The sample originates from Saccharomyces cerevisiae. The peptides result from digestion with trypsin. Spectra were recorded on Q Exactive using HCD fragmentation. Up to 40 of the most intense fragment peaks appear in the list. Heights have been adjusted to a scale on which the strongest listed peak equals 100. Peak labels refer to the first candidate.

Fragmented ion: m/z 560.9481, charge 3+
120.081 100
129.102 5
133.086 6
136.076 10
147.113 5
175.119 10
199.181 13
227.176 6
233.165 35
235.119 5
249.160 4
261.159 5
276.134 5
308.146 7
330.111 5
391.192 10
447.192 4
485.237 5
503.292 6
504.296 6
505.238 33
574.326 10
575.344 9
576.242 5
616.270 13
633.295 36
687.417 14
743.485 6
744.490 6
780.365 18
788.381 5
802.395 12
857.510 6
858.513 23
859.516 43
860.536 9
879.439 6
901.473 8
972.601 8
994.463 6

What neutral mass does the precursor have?
1679.822 Da, found by subtracting 1.00728 from the m/z and multiplying the difference by 3.

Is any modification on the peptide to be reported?
Yes; oxidation on M4.

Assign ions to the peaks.
175.119: y1 +R
391.192: y3 +SE
505.238: y4 +N
633.295: y5 +Q
780.365: y6 +F
879.439: y7 +V
994.463: y8 +D
227.176: b2 +LI
802.395: b7
901.473: b8 +V
616.270: y5-NH3
308.146: y5-H2O++
485.237: b4-H2O
199.181: a2
276.134: internal-FQ
447.192: internal-M[Oxidation]ALD
120.081: imm. F

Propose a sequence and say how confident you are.
LIEM[Oxidation]ALDVFQNSER [very strong, 99%]